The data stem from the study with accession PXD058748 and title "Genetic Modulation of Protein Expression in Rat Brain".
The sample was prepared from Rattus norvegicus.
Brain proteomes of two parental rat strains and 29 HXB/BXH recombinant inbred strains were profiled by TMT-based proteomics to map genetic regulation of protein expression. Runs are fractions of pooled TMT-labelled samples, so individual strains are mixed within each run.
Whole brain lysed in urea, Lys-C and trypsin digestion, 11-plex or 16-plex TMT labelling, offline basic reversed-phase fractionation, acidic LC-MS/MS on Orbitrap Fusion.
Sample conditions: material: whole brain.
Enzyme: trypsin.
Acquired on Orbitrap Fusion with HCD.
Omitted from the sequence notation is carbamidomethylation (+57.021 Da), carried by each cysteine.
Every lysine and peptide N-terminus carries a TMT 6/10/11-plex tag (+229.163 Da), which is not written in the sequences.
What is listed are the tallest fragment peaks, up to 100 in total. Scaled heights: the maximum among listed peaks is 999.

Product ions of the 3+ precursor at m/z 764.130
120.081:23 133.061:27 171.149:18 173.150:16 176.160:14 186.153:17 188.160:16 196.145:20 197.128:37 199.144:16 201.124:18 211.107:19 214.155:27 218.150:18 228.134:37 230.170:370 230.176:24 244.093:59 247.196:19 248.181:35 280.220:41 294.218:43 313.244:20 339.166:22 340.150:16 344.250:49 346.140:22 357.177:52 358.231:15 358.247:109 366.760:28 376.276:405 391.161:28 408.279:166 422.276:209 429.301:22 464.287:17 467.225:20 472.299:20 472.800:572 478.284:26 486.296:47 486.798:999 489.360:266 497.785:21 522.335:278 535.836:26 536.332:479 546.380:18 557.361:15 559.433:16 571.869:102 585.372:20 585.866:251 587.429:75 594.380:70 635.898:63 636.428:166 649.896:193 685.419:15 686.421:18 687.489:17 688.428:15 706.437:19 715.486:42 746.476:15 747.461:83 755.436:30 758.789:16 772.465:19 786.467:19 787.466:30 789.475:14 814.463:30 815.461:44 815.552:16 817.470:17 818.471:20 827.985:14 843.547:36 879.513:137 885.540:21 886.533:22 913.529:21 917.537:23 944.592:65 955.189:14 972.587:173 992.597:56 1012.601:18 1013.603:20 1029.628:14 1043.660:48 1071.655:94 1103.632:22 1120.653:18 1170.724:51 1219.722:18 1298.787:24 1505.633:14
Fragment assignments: {"y(1)": 376.276, "y(2)": 489.360, "y(3)": 636.428, "y(5)": 879.513, "y(6)": 992.597, "y(7)": 1120.653, "y(8)": 1219.722, "b(1)": 587.429, "b(1) 2+": 294.218, "b(2)": 715.486, "b(2) 2+": 358.247, "b(3)": 843.547, "b(3) 2+": 422.276, "b(4)": 972.587, "b(4) 2+": 486.798, "b(5)": 1071.655, "b(5) 2+": 536.332, "b(6)": 1170.724, "b(6) 2+": 585.866, "b(7)": 1298.787, "b(7) 2+": 649.896, "b(8) 2+": 706.437, "b(10) 2+": 827.985, "y(4)-H2O": 746.476, "y(4)-NH3": 747.461, "y(7)-NH3": 1103.632, "b(4)-NH3 2+": 478.284, "b(9)-NH3 2+": 755.436, "a(1)": 559.433, "a(2)": 687.489, "a(3)": 815.552, "a(4)": 944.592, "a(5)": 1043.660, "int(VV-CO)": 171.149, "int(VV)": 199.144, "int(VQ)": 228.134, "int(DQ)": 244.093, "int(QEV-H2O)": 339.166, "int(QEV)": 357.177, "int(DQF)": 391.161, "F immonium": 120.081, "cleaved tag": 230.170}
Top hit: KQQEVVQIDQFLK
Posterior probability: 0.99
Modifications: only the fixed ones
Explained intensity: 67%
Backbone bonds with an ion: 11 of 12
Source protein: F-box protein 41 (Fbxo41, A0A0G2K9A9)
Observed mass: 2289.368 Da
Stretches of unproven order: D9-Q10